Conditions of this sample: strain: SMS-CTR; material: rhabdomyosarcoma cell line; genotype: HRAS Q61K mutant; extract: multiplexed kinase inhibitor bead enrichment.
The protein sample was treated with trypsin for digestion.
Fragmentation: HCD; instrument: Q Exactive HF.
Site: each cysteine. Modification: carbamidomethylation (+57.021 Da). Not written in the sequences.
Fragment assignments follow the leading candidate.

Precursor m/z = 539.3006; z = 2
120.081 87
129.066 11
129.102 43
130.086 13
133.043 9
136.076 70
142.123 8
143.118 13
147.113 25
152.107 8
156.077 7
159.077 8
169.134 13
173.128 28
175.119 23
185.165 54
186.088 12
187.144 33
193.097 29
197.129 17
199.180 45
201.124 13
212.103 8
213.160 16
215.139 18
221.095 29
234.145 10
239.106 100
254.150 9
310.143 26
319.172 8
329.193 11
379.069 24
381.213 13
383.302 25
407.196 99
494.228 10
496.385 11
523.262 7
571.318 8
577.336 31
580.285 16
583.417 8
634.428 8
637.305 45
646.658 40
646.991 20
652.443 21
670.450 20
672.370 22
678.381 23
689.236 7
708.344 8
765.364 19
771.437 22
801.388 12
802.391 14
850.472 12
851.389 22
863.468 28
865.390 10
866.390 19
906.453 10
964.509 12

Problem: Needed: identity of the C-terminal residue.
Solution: Lysine, symbol K.

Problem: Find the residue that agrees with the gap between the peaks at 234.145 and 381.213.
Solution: The spacing of 147.068 matches phenylalanine (F), whose residue mass is 147.068.

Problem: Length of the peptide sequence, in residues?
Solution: The peptide has 10 residues.

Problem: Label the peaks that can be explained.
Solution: 147.11 y1 +K, 234.15 y2 +S, 381.21 y3 +F, 577.34 y5 +PV, 678.38 y6 +T, 863.47 y8 +GQ, 964.51 y9 +T, 215.14 b2 +LT, 129.10 y1-H2O, 130.09 y1-NH3, 197.13 b2-H2O, 254.15 b3-H2O, 187.14 a2, 120.08 imm(F)

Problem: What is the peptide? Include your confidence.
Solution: LTGQTPVFSK - 0.99

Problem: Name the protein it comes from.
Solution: Large ribosomal subunit protein uL5 (RPL11, P62913), residues 43 to 52.